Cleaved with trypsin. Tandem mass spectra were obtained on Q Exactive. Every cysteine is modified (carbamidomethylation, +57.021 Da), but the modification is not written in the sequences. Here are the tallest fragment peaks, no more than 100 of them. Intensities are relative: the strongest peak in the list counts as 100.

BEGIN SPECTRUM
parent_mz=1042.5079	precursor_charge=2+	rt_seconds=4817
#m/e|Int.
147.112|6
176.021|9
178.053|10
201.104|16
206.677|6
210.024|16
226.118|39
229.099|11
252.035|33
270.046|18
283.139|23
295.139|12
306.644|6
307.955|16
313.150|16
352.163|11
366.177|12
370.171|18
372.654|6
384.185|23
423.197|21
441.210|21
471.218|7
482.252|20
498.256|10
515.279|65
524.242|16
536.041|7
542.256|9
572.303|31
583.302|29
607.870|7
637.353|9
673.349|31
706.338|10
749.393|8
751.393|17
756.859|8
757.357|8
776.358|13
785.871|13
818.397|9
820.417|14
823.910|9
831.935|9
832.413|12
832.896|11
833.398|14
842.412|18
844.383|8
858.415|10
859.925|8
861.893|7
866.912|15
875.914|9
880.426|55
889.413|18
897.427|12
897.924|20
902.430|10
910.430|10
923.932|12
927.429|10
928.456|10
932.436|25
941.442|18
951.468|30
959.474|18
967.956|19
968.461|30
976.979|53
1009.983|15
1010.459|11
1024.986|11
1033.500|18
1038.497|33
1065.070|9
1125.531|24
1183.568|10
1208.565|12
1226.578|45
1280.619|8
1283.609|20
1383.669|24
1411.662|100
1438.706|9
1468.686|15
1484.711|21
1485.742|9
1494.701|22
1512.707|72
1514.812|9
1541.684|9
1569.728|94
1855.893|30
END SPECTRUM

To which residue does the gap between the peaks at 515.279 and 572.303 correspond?
The observed gap, 57.024, agrees with the residue mass of glycine (G), 57.021.

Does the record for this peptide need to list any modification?
None.

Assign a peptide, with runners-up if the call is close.
  MPPRTPAEASSTGQTGPQSAL | almost certain

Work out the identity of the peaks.
515.279 → y5
572.303 → y6 +G
673.349 → y7 +T
858.415 → y9 +GQ
959.474 → y10 +T
1855.893 → y19
928.456 → y19²⁺
229.099 → b2 +MP
482.252 → b4 +PR
583.302 → b5 +T
751.393 → b7 +PA
880.426 → b8 +E
951.468 → b9 +A
1038.497 → b10 +S
1125.531 → b11 +S
1226.578 → b12 +T
1283.609 → b13 +G
1411.662 → b14 +Q
706.338 → b14²⁺
1512.707 → b15 +T
756.859 → b15²⁺
1569.728 → b16 +G
897.924 → b18²⁺ +PQ
941.442 → b19²⁺ +S
498.256 → y5-NH3
1208.565 → b12-H2O
1494.701 → b15-H2O
776.358 → b16-H2O²⁺
889.413 → b18-NH3²⁺
932.436 → b19-H2O²⁺
967.956 → b20-H2O²⁺
201.104 → a2
1383.669 → a14
1484.711 → a15
1033.500 → p-H2O²⁺
226.118 → int PQ
283.139 → int GPQ
295.139 → int PQS-H2O
313.150 → int PQS
370.171 → int GPQS
384.185 → int QTGP
757.357 → b15²⁺+i
968.461 → b20-H2O²⁺+i

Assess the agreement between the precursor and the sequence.
Compared with the calculated m/z (1042.5075), the error amounts to +0.4 ppm.